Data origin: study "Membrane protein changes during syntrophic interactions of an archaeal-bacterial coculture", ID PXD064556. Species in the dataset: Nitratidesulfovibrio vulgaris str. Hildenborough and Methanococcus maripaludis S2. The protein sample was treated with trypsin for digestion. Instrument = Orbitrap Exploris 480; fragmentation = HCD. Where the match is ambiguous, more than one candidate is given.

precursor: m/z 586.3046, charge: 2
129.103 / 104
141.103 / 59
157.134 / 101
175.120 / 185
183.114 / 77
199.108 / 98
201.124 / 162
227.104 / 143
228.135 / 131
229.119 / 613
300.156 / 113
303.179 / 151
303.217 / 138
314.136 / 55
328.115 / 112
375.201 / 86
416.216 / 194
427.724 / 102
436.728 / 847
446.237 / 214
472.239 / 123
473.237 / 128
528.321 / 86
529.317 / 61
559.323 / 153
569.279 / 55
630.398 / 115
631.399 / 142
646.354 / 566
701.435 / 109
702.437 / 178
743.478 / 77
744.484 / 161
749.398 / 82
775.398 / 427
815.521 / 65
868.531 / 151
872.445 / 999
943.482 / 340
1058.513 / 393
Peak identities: 175.120 [y_1] | 375.201 [y_3] | 446.237 [y_4] | 559.323 [y_5] | 646.354 [y_6] | 775.398 [y_7] | 872.445 [y_8] | 436.728 [y_8^2] | 943.482 [y_9] | 1058.513 [y_10] | 229.119 [b_2] | 300.156 [b_3] | 427.724 [y_8-18^2] | 201.124 [a_2] | 199.108 [int. PE-28] | 227.104 [int. PE] | 314.136 [int. PES]
Hits:
1) IDAPESLAAER: 0.99
Calculated mass: 1170.5881 Da
Matched intensity: 68%
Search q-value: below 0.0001
Protein's organism: Nitratidesulfovibrio vulgaris
Observed mass: 1170.595 Da